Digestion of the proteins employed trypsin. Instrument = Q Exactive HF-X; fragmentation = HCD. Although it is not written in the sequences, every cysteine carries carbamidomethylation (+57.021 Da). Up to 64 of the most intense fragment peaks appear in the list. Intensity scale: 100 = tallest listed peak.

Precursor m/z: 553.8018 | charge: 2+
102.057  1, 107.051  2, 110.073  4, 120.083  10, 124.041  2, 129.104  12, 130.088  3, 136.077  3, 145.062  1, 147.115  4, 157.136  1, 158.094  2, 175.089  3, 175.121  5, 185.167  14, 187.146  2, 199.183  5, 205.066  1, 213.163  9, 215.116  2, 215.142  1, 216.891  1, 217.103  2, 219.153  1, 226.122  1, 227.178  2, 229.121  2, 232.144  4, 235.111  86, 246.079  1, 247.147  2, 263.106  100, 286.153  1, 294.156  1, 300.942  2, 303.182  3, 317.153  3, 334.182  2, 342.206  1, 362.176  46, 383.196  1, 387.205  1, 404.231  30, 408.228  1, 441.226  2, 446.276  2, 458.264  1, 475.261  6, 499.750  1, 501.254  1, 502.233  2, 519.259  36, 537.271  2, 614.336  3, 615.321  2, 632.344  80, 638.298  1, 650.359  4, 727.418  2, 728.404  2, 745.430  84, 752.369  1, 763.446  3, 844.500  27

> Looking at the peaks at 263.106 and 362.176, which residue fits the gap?
The residue mass of valine (V) is 99.068, which matches the gap of 99.070.

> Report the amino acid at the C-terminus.
Arginine, written R.

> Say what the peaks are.
175.121 = y(1), 232.144 = y(2), 303.182 = y(3), 404.231 = y(4), 519.259 = y(5), 632.344 = y(6), 745.430 = y(7), 844.500 = y(8), 263.106 = b(2), 362.176 = b(3), 475.261 = b(4), 158.094 = y(1)-NH3, 215.116 = y(2)-NH3, 286.153 = y(3)-NH3, 387.205 = y(4)-NH3, 502.233 = y(5)-NH3, 614.336 = y(6)-H2O, 615.321 = y(6)-NH3, 727.418 = y(7)-H2O, 728.404 = y(7)-NH3, 235.111 = a(2), 334.182 = a(3), 185.167 = int VI-CO, 199.183 = int II-CO, 213.163 = int VI, 219.153 = int FV-CO, 227.178 = int II, 229.121 = int ID, 247.147 = int FV, 342.206 = int IID, 120.083 = immonium F

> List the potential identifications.
DFVIIDTAGR (confidence 99%)

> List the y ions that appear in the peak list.
y1, y2, y3, y4, y5, y6, y7 and y8.

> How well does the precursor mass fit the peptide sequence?
Compared with the calculated m/z (553.7957), the error amounts to +11.1 ppm.